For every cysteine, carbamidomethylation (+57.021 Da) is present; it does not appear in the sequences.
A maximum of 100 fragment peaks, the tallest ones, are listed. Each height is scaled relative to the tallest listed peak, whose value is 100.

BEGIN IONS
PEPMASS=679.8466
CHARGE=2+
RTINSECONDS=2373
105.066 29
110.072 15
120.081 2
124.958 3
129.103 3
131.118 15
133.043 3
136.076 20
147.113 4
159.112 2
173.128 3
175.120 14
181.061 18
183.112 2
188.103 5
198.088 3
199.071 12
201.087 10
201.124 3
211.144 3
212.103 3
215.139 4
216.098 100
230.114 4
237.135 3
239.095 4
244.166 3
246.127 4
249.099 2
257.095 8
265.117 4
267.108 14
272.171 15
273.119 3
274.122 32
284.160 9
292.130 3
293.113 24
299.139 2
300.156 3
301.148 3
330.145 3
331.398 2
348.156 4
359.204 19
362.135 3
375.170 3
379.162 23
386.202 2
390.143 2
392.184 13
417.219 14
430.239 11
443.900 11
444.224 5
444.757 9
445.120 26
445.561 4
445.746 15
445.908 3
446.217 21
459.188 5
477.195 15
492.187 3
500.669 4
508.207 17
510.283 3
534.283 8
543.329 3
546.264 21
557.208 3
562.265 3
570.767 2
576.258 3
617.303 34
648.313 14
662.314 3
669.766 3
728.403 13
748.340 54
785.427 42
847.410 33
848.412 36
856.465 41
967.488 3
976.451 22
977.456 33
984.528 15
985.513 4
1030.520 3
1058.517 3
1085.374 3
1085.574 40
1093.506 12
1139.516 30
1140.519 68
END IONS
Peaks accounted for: 133.043 C(cam) immonium, 175.120 y1, 246.127 a2, 272.171 y2, 274.122 b2, 359.204 y3, 375.170 b3, 390.143 int CTQ, 430.239 y4, 534.283 y11-H2O 2+, 543.329 y5, 728.403 y7, 785.427 y8, 856.465 y9, 967.488 y10-NH3, 984.528 y10, 1085.574 y11
Proposed sequence: LCTQAGGQLASPR [99%]
Modified residues: only the fixed ones | Monoisotopic mass: 1357.6772 Da | Explained intensity: 22% | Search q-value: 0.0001 | Residues the ladder does not order: L1-C2, G7-Q8

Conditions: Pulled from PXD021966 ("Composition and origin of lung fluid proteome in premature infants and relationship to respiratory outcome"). The sample was prepared from Homo sapiens. Global proteomics of tracheal aspirate and plasma from intubated extremely premature infants with lung injury, to find the composition and origin of lung fluid proteins and candidate biomarkers of later respiratory outcome. This deposit contains tracheal aspirate and plasma runs from different infants. Proteins were cut into peptides with trypsin. The spectra come from Q Exactive, and fragmentation was by HCD.